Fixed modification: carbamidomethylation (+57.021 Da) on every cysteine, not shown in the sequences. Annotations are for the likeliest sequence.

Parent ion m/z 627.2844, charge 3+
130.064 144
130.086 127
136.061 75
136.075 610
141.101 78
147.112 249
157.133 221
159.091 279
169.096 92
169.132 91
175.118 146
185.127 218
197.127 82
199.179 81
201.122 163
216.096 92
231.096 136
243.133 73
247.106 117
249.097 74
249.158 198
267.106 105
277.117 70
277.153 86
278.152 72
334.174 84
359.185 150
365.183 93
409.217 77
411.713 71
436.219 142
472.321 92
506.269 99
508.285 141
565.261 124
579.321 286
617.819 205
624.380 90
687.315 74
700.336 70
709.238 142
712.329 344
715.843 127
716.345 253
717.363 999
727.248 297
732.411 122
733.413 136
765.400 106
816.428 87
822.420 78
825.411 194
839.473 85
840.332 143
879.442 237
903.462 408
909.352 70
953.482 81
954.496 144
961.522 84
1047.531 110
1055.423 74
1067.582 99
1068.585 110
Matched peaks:
  130.086 y1-NH3+
  147.112 y1+
  249.097 b2-H2O+
  267.106 b2+
  278.152 y2+
  365.183 y3+
  436.219 y4+
  565.261 y5+
  709.238 b6-H2O+
  712.329 y6+
  727.248 b6+
  825.411 y7+
  840.332 b7+
  909.352 b8-H2O+
  1055.423 b9+
Match: EHSEEDLSQLFEASMK (very strong)
Modified residues: none
Molecular formula: C79H122N20O31S
Calculated mass: 1878.8306 Da
Error: +0.4 ppm
Intensity explained: 22%
Protein match: Hydroxyacid-oxoacid transhydrogenase, mitochondrial (ADHFE1, A0A671TVC4)
Position in protein: 482-497
Neutral mass: 1878.831 Da
Residues whose order the peaks leave open: E1-H2, S3-D6, S8-Q9
Probable second peptide in the scan: HTVAVAWGGVSVPNSPFR, charge 3, m/z 627.66; its peaks: y1+ 175.118, b4+ 409.217, y4+ 506.269, b5+ 508.285, b6+ 579.321, y6+ 717.363, b7+ 765.400, y7+ 816.428, b8+ 822.420, b9+ 879.442, y8+ 903.462

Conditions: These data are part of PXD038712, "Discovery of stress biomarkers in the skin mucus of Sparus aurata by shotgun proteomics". Source species: Sparus aurata. Experimental condition: material: skin mucus; treatment: hypoxia. The proteins were cleaved with trypsin. Spectra from Q Exactive.